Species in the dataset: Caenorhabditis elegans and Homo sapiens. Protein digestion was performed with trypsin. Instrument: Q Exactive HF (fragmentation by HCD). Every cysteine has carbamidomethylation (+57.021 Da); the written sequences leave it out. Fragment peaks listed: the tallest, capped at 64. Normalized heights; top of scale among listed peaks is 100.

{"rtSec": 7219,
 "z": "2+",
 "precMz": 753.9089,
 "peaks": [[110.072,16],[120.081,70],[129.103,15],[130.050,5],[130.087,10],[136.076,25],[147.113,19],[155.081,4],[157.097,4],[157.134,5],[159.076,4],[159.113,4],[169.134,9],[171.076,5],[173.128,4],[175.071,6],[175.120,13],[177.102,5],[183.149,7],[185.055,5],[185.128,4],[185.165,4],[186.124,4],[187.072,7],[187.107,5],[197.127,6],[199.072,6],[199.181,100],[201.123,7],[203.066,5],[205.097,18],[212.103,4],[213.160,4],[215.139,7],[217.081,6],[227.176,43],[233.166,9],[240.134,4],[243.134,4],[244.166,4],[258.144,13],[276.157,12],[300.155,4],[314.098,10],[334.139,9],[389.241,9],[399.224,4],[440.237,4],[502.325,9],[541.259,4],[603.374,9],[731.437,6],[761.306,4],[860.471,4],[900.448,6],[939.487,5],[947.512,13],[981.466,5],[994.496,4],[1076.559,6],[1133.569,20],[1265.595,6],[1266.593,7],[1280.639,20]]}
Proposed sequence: LIFGESEQTLIEK
Est. probability: 99%
Modified residues: none | Chemical formula: C68H111N15O23 | Calculated monoisotopic mass: 1505.7977 Da | Intensity explained: 66% | Cleavages seen: 11 of 12 | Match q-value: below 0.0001 | Protein's organism: Caenorhabditis elegans | Precursor neutral mass: 1505.803 Da | Order not fixed by the main ion series: none
Ion assignments: F immonium 120.081, y1-18 129.103, y1-17 130.087, y1 147.113, int(GE-28) 159.076, int(FG-28) 177.102, int(GE) 187.072, int(TL-18) 197.127, int(ES-18) 199.072, a2 199.181, int(FG) 205.097, int(TL) 215.139, int(ES) 217.081, b2 227.176, int(IE) 243.134, y2-18 258.144, y2 276.157, int(FGE) 334.139, y3 389.241, y4 502.325, y5 603.374, y6 731.437, y7 860.471, y8 947.512, y9 1076.559, y10 1133.569, y11 1280.639